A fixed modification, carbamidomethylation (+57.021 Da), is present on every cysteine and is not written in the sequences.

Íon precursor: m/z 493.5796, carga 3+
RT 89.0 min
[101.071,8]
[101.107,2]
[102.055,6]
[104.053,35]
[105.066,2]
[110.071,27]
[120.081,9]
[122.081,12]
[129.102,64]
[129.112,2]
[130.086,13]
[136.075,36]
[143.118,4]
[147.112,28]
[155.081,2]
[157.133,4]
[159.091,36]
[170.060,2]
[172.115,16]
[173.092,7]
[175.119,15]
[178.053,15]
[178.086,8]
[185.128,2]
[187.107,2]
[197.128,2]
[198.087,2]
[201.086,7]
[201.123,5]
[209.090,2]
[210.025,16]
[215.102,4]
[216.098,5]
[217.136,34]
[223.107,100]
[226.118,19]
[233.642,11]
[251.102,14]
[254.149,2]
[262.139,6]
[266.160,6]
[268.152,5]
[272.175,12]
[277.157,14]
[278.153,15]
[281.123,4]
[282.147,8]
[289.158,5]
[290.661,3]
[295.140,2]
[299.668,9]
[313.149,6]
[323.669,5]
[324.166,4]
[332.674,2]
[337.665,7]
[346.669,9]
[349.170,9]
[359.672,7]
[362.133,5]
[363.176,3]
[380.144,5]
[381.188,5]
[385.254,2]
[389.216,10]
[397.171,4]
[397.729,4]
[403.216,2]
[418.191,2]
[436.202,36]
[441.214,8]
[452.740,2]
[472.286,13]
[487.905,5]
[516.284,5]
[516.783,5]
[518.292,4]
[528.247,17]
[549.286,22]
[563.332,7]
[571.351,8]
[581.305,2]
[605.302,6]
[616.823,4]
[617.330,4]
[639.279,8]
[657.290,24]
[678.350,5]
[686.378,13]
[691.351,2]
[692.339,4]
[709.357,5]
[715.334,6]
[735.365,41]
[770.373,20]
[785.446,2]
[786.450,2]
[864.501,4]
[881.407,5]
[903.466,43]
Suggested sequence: GAPGAVGAPGPAGATGDR [tentative, 50%]
Ions assigned: a2 at 101.07, imm R at 129.11, y1 at 175.12, y4-NH3²⁺ at 216.10, b3 at 226.12, y10-NH3²⁺ at 441.21, precursor-NH3³⁺ at 487.91, b8 at 581.31, b9 at 678.35, y10-NH3 at 881.41, b12 at 903.47

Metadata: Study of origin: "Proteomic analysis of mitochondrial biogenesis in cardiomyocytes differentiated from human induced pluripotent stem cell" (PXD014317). The study's record names Homo sapiens and Mus musculus. Isolated mitochondria lysed in 4% SDS Tris buffer; 15 µg protein run on SDS-PAGE, whole lane excised, in-gel trypsin digestion, C18 desalting; LC-MS/MS on Q Exactive. Conditions of this sample: material: iPSC-derived cardiomyocytes; time: day 13 of differentiation; extract: mitochondria-enriched protein extract. The proteins underwent trypsin digestion. The spectra were recorded on Q Exactive.